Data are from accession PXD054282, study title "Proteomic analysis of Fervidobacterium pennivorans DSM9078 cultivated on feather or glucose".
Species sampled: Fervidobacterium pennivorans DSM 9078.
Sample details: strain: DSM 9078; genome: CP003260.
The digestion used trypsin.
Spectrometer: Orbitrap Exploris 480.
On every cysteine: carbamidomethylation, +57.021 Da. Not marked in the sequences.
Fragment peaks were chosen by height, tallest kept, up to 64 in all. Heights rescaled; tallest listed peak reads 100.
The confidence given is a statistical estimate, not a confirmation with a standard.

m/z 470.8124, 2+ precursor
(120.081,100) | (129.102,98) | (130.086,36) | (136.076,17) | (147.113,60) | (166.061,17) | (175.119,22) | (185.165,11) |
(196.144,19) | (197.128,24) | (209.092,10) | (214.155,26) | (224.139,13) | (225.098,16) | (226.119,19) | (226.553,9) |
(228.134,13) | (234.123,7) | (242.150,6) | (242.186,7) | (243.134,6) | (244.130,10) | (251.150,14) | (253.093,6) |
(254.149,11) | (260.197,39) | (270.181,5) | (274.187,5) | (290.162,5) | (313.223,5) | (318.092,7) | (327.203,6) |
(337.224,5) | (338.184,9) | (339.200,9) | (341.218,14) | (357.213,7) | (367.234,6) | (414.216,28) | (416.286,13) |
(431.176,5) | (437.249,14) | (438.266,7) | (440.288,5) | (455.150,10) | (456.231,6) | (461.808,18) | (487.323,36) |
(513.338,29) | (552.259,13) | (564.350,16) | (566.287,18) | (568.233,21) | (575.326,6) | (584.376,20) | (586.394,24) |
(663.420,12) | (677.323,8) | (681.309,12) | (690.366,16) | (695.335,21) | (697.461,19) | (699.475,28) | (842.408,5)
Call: QLLVAGVIK
Conf.: confident
Lower-ranked matches: none
Modified residues: none; Formula: C44H81N11O11; Calculated monoisotopic mass: 939.6117 Da; Cleavages seen: 6 of 8; From protein: Transcriptional regulator containing the HTH domain (Ferpe_1503, H9UDH9); Precursor neutral mass: 939.610 Da; Stretches of unproven order: Q1-L2, G6-V7
Explained peaks: 129.10 is y1-H2O, 130.09 is y1-NH3, 147.11 is y1, 214.16 is a2, 224.14 is b2-H2O, 228.13 is int(VAG), 242.15 is b2, 242.19 is y2-H2O, 260.20 is y2, 270.18 is int(GVI), 327.20 is int(VAGV), 337.22 is b3-H2O, 341.22 is int(LVAG), 416.29 is y4, 461.81 is precursor-H2O^2, 487.32 is y5, 564.35 is b6-H2O, 586.39 is y6, 663.42 is b7-H2O, 699.48 is y7